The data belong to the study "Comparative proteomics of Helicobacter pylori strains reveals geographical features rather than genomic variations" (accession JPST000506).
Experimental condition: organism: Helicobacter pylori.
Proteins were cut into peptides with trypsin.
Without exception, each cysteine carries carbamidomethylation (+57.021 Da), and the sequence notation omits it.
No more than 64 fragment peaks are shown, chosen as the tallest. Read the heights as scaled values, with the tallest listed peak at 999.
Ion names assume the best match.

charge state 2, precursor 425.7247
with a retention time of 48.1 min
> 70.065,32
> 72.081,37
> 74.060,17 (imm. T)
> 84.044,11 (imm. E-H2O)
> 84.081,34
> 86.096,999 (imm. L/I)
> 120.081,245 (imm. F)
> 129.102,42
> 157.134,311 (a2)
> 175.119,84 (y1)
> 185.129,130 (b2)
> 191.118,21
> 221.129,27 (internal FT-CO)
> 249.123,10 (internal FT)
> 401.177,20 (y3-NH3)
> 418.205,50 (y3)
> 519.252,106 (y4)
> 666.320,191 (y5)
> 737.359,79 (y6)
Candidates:
* LAFTNER - 0.99
Formula: C37H59N11O12
Calculated monoisotopic mass: 849.4345 Da
Precursor mass error: +0.4 ppm
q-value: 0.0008
Organism: Helicobacter pylori
Observed mass: 849.435 Da
Residues whose order the peaks leave open: N5-E6